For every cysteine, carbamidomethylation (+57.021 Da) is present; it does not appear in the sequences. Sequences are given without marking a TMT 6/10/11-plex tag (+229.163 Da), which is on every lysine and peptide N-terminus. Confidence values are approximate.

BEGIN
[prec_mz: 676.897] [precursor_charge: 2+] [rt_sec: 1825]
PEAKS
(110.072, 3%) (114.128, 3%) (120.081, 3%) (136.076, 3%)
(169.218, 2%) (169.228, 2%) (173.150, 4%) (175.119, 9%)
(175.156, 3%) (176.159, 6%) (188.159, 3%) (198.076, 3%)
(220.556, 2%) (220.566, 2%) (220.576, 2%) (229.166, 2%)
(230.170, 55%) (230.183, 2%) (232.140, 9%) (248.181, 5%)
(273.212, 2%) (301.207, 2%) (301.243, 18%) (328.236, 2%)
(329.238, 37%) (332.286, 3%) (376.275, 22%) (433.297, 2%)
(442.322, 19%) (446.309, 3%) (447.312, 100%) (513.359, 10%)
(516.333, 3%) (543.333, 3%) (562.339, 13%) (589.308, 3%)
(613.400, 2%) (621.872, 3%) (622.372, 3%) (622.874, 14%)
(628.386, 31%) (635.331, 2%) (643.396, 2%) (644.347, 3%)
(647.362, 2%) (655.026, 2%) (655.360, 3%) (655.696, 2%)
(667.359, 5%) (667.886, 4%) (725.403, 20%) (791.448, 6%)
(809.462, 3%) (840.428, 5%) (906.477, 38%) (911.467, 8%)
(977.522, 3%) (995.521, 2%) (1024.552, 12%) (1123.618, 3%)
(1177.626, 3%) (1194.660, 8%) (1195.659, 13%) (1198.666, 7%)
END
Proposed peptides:
  VLADYN(+0.98)AK, probability 99%
Modified residues: deamidation on N6; Chemical formula: C56[13C]8H103N11[15N]2O18; Explained intensity: 71%; Bond coverage: 7 of 7; Protein match: NADH-quinone oxidoreductase subunit M (DQK91_03435, A0A6P1ZKV0); Position in protein: 483-490; Taxon: Oceanidesulfovibrio marinus; Stretches of unproven order: none
Interpreted peaks:
| m/z | ion |
|---|---|
| 447.312 | y2 |
| 230.170 | intact tag |
| 906.477 | b6 |
| 329.238 | b1 |
| 628.386 | b4 |
| 376.275 | y1 |
| 725.403 | y4 |
| 442.322 | b2 |
| 301.243 | a1 |
| 562.339 | y3 |
| 1024.552 | y7 |
| 513.359 | b3 |
| 911.467 | y6 |
| 791.448 | b5 |
| 840.428 | y5 |
| 667.886 | prec-H2O++ |
| 977.522 | b7 |
| 136.076 | imm(Y) |

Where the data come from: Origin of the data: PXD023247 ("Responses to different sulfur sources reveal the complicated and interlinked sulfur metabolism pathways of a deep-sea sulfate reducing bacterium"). This sample is of Oceanidesulfovibrio marinus origin. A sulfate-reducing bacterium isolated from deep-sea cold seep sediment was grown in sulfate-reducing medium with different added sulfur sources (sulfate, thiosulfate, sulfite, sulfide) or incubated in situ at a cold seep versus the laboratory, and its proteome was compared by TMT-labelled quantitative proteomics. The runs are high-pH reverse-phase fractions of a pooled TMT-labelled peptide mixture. Proteins were proteolysed with trypsin. Which instrument and fragmentation? Q Exactive Plus and HCD.